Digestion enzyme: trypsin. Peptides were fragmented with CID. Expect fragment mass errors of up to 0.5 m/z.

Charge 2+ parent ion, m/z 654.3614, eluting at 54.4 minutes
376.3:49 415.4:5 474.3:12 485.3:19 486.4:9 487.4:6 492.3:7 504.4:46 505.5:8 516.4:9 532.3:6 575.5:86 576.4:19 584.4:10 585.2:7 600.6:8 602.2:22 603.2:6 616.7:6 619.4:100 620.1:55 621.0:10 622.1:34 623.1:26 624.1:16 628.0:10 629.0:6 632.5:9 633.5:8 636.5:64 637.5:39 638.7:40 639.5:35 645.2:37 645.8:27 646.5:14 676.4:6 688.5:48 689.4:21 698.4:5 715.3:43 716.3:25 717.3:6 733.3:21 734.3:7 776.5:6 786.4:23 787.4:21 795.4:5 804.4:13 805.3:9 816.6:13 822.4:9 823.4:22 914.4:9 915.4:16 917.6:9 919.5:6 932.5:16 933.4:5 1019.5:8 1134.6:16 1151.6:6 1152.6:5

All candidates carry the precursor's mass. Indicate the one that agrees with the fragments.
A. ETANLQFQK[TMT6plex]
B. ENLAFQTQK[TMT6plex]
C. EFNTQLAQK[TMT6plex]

Candidate C. b and y ions matched in the spectrum: 4 for A, 6 for B and 12 for C.

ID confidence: almost certain
Fragment matches: 376.3 y_1; 474.3 b_4-H2O; 492.3 b_4; 504.4 y_2; 505.5 y_2 isotope; 516.4 y_7++; 575.5 y_3; 576.4 y_3 isotope; 602.2 b_5-H2O; 645.2 precursor-H2O++; 688.5 y_4; 689.4 y_4 isotope; 715.3 b_6-H2O; 733.3 b_6; 734.3 b_6 isotope; 776.5 a_7; 786.4 b_7-H2O; 804.4 b_7; 805.3 b_7 isotope; 816.6 y_5; 914.4 b_8-H2O; 915.4 b_8-NH3; 917.6 y_6; 932.5 b_8; 933.4 b_8 isotope